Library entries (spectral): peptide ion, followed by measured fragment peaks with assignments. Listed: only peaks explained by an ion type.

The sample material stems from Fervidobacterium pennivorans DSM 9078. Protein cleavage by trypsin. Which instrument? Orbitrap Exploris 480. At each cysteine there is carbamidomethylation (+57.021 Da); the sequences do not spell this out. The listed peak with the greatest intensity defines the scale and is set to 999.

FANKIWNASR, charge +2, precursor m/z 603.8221
- mz 120.081 | intensity 524 | ion immonium F
- mz 158.092 | intensity 32 | ion y1-NH3
- mz 175.119 | intensity 173 | ion y1
- mz 186.087 | intensity 27 | ion internal-AN
- mz 191.118 | intensity 259 | ion a2
- mz 219.113 | intensity 238 | ion b2
- mz 243.145 | intensity 214 | ion internal-NK
- mz 262.152 | intensity 58 | ion y2
- mz 314.182 | intensity 37 | ion internal-ANK
- mz 356.230 | intensity 47 | ion internal-NKI
- mz 427.266 | intensity 29 | ion internal-ANKI
- mz 430.201 | intensity 30 | ion y4-NH3
- mz 437.747 | intensity 78 | ion y7(2+)
- mz 443.241 | intensity 29 | ion b4-H2O
- mz 444.223 | intensity 51 | ion b4-NH3
- mz 447.231 | intensity 165 | ion y4
- mz 461.250 | intensity 56 | ion b4
- mz 486.253 | intensity 42 | ion y8-NH3(2+)
- mz 494.768 | intensity 86 | ion y8(2+)
- mz 521.774 | intensity 30 | ion y9-NH3(2+)
- mz 530.290 | intensity 66 | ion y9(2+)
- mz 556.325 | intensity 49 | ion b5-H2O
- mz 557.310 | intensity 75 | ion b5-NH3
- mz 574.334 | intensity 118 | ion b5
- mz 595.308 | intensity 97 | ion parent-NH3(2+)
- mz 616.284 | intensity 33 | ion y5-NH3
- mz 633.309 | intensity 999 | ion y5
- mz 746.393 | intensity 759 | ion y6
- mz 874.489 | intensity 215 | ion y7
- mz 971.506 | intensity 46 | ion y8-NH3
- mz 988.531 | intensity 218 | ion y8
- mz 1059.567 | intensity 41 | ion y9
Certainty: 99%

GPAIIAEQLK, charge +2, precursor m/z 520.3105
- mz 127.086 | intensity 223 | ion a2
- mz 129.102 | intensity 999 | ion y1-H2O
- mz 130.086 | intensity 91 | ion y1-NH3
- mz 147.113 | intensity 146 | ion y1
- mz 155.081 | intensity 315 | ion b2
- mz 198.123 | intensity 61 | ion a3
- mz 226.118 | intensity 567 | ion b3
- mz 260.198 | intensity 45 | ion y2
- mz 311.207 | intensity 140 | ion a4
- mz 329.145 | intensity 75 | ion internal-AEQ
- mz 339.203 | intensity 70 | ion b4
- mz 370.244 | intensity 32 | ion y3-H2O
- mz 388.255 | intensity 43 | ion y3
- mz 442.229 | intensity 49 | ion internal-IAEQ
- mz 517.298 | intensity 45 | ion y4
- mz 588.335 | intensity 166 | ion y5
- mz 701.418 | intensity 278 | ion y6
- mz 814.500 | intensity 138 | ion y7
- mz 885.540 | intensity 118 | ion y8
Certainty: 99%